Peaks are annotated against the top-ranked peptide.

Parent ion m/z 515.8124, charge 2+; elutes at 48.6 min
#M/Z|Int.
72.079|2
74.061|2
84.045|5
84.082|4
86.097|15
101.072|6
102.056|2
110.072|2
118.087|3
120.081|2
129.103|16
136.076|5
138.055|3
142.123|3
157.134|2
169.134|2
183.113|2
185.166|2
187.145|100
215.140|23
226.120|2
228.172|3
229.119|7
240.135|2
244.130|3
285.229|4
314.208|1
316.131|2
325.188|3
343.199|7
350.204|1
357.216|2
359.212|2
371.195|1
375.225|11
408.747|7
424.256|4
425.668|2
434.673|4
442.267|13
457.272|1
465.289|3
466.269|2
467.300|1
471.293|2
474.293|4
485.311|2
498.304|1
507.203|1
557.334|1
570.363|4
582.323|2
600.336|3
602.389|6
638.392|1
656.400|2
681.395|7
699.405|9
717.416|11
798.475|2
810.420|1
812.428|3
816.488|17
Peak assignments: 118.09 is y1 | 375.23 is y3 | 474.29 is y4 | 602.39 is y5 | 717.42 is y6 | 359.21 is y6++ | 816.49 is y7 | 408.75 is y7++ | 465.29 is y8++ | 215.14 is b2 | 314.21 is b3 | 557.33 is b5 | 656.40 is b6 | 457.27 is b8++ | 229.12 is y2-H2O | 357.22 is y3-H2O | 699.41 is y6-H2O | 350.20 is y6-H2O++ | 798.48 is y7-H2O | 638.39 is b6-H2O | 74.06 is a1 | 187.15 is a2 | 228.17 is int KV | 244.13 is int DK | 343.20 is int VDK | 442.27 is int VDKV | 471.29 is int DKVK | 485.31 is int KVKE | 84.05 is imm E-H2O | 84.08 is imm K-NH3 | 86.10 is imm L/I | 102.06 is imm E
Likeliest peptide: TIVDKVKEV, secure, 99%
Modifications: none
Molecular formula: C46H83N11O15
Mass error: +3.1 ppm
Share of listed intensity explained: 74%
Cleavages seen: 7 of 8
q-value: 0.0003
Taxon: Homo sapiens
Precursor neutral mass: 1029.610 Da
Order not shown by the fragments: K7-E8

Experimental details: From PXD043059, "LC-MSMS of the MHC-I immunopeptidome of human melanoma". This sample is of Homo sapiens origin. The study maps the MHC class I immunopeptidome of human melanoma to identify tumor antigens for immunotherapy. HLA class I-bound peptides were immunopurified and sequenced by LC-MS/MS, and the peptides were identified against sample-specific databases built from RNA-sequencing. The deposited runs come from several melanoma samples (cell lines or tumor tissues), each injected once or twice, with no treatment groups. Sample details: extract: MHC class I immunoprecipitated peptides. Protease: none. Which instrument? orbitrap.